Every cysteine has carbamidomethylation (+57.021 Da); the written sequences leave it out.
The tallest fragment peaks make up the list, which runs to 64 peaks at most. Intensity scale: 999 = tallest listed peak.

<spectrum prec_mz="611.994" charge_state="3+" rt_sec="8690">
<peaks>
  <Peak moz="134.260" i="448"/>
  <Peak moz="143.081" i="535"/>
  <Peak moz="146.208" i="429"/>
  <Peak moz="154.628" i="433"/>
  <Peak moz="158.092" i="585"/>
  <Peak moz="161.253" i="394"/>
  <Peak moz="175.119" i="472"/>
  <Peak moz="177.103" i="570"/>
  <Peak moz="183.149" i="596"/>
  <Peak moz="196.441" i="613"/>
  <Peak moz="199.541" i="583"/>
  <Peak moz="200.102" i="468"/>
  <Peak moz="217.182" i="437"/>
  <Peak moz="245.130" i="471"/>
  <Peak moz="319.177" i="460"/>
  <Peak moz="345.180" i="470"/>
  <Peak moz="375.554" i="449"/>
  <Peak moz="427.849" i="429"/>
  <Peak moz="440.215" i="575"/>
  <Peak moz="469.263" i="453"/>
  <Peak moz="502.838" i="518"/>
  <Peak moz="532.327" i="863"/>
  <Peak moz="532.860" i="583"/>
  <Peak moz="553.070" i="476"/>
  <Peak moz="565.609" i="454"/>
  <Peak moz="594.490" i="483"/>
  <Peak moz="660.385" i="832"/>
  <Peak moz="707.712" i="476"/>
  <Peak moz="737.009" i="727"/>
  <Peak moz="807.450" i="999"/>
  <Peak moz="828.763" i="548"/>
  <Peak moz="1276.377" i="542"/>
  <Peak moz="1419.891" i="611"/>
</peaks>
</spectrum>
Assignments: 175.119 = y1, 532.327 = y4, 660.385 = y5, 807.450 = y6, 143.081 = b2, 200.102 = b3, 158.092 = y1-NH3, 440.215 = PLND internal
Match: AAGFPLNDQLFQMIIR (90%)
Modified residues: none; Elemental formula: C84H132N22O22S; Backbone bonds with an ion: 6 of 15; Source protein: Calpain small 1a (capns1a, U5YQT2); Protein positions: 148-163; Protein's organism: Sparus aurata

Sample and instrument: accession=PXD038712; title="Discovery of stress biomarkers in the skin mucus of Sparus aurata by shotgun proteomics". The specimen is from Sparus aurata. Sample details: material: skin mucus; treatment: hypoxia. Protease: trypsin. The mass spectrometer used for acquisition was Q Exactive.